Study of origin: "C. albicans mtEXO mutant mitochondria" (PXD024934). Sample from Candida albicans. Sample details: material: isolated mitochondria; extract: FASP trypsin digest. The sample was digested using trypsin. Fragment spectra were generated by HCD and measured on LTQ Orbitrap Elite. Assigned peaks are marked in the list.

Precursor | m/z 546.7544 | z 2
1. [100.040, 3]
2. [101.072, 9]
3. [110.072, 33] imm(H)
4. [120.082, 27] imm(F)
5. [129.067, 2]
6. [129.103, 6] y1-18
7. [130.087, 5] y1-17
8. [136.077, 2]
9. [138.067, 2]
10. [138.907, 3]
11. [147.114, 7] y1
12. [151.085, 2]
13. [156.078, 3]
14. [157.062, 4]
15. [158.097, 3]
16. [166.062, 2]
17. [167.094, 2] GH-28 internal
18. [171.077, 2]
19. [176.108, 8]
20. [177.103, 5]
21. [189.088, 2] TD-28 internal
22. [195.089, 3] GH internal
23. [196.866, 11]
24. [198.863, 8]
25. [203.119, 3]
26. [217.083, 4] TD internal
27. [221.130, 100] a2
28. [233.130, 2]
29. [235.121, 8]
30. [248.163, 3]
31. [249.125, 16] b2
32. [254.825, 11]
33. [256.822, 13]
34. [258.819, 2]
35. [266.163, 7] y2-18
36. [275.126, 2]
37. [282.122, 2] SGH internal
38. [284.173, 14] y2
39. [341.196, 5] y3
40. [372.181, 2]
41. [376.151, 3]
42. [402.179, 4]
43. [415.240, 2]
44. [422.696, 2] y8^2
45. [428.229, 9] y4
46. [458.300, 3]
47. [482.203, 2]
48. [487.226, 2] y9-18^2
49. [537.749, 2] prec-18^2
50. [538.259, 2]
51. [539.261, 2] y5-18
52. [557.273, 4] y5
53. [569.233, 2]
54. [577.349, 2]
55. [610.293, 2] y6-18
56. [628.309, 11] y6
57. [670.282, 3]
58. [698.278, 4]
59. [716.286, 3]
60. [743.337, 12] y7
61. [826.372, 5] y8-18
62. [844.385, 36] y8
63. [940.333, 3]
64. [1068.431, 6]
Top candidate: TFTDAESGHK (confident, 99%)
Elemental formula: C46H69N13O18
Theoretical neutral mass: 1091.4884 Da
Precursor error: +5.4 ppm
Source protein: Dihydroorotate dehydrogenase (quinone), mitochondrial (URA9, Q874I4)
Location: 72-81
Species: Candida albicans
Observed mass: 1091.494 Da